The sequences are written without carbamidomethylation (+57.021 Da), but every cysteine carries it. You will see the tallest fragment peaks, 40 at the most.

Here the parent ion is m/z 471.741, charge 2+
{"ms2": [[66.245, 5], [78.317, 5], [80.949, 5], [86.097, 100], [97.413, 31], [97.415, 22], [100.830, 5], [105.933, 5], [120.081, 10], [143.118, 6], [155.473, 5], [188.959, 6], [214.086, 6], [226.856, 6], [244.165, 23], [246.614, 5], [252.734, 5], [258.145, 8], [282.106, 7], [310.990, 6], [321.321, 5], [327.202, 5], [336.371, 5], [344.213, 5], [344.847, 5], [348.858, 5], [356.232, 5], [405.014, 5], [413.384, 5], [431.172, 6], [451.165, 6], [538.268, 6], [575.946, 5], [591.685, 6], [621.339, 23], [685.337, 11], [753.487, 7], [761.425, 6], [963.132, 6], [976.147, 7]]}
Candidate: SGLFFM(ox)PK, 0.90
Mods: oxidation on M6; Molecular formula: C45H67N9O11S; Monoisotopic mass: 941.4681 Da; Share of listed intensity explained: 46%; Bond coverage: 3 of 7; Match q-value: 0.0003; Source protein: DUF1264 domain-containing protein (LOC100306351, I1LN49)
Annotation: 244.165 -> y2 | 538.268 -> y4 | 685.337 -> y5 | 258.145 -> b3 | 327.202 -> y3-CH4SO | 621.339 -> y5-CH4SO | 86.097 -> L/I immonium | 120.081 -> F immonium

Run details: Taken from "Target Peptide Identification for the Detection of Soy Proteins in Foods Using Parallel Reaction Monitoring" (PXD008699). The material is from Glycine max. Sample conditions: material: seed (soy ingredient); extract: Tris-HCl urea DTT PVPP buffer, tryptic digest. Proteins were digested with trypsin. The peptide ions were fragmented by HCD; the mass spectrometer was Q Exactive.